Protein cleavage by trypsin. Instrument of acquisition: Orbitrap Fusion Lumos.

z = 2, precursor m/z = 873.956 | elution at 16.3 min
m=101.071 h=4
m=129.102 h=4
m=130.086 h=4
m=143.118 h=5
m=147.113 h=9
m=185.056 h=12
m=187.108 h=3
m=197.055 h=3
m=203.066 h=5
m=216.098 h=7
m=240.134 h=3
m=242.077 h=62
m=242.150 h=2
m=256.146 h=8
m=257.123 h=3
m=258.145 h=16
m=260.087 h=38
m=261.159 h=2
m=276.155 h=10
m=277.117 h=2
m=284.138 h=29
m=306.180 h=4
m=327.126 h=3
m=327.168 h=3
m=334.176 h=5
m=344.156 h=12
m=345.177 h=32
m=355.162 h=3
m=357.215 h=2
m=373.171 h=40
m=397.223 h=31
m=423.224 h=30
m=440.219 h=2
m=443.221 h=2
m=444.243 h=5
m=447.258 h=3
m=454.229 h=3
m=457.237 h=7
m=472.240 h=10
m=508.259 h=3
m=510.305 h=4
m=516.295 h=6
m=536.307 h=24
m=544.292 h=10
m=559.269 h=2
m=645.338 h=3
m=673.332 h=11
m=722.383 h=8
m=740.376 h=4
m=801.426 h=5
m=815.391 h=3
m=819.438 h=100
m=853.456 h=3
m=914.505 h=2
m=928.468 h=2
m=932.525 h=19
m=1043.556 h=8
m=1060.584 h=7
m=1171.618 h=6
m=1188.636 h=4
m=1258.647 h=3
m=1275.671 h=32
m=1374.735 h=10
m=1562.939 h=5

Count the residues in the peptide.
15 residues.

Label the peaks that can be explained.
147.11 [y1 +K], 276.16 [y2 +E], 423.22 [y3 +F], 536.31 [y4 +L], 722.38 [y5 +W], 819.44 [y6 +P], 932.53 [y7 +L], 1060.58 [y8 +Q], 1188.64 [y9 +Q], 1275.67 [y10 +S], 1374.74 [y11 +V], 203.07 [b2 +DS], 260.09 [b3 +G], 373.17 [b4 +L], 472.24 [b5 +V], 559.27 [b6 +S], 815.39 [b8 +QQ], 928.47 [b9 +L], 129.10 [y1-H2O], 130.09 [y1-NH3], 258.15 [y2-H2O], 801.43 [y6-H2O], 914.51 [y7-H2O], 1043.56 [y8-NH3], 1171.62 [y9-NH3], 1258.65 [y10-NH3], 185.06 [b2-H2O], 242.08 [b3-H2O], 355.16 [b4-H2O], 454.23 [b5-H2O], 345.18 [a4], 444.24 [a5], 187.11 [internal-VS], 216.10 [internal-SQ], 242.15 [internal-QL], 256.15 [internal-PW-CO], 257.12 [internal-QQ], 261.16 [internal-LF], 277.12 [internal-FE], 284.14 [internal-PW], 344.16 [internal-SQQ], 357.22 [internal-SGLV], 397.22 [internal-LPW], 443.22 [internal-VSQQ], 457.24 [internal-SQQL], 510.31 [internal-LPWL], 544.29 [internal-PWLF], 673.33 [internal-PWLFE], 101.07 [immonium Q]

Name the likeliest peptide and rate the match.
DSGLVSQQLPWLFEK
Confidence in the match: 99%

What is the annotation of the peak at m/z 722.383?
The ion y5 gives the peak at m/z 722.383; it corresponds to the last 5 residues (WLFEK), charge 1+.

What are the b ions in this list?
b2, b3, b4, b5, b6, b8 and b9.

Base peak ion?
The peak at m/z 819.438 belongs to y6, i.e. the last 6 residues (PWLFEK), charge 1+.